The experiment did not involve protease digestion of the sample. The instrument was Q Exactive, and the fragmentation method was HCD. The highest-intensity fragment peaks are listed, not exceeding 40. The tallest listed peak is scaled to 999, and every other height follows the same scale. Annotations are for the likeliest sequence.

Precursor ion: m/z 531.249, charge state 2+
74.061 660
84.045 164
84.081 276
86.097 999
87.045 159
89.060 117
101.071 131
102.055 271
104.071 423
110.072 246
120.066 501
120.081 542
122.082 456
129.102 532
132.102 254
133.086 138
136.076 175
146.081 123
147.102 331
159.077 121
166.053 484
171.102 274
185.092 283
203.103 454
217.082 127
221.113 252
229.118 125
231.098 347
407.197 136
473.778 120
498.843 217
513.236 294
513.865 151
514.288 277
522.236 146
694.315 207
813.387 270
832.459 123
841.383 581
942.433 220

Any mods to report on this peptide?
No, none.

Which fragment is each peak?
120.066 y_1 | 221.113 y_2 | 231.098 b_2 | 694.315 b_6 | 841.383 b_7 | 942.433 b_8 | 102.055 y_1-H2O | 813.387 y_7-H2O | 407.197 y_7-H2O^2+ | 74.061 a_1 | 203.103 a_2 | 84.045 immonium E-H2O | 120.081 immonium F | 136.076 immonium Y

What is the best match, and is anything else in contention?
TERGYSFTT [98%]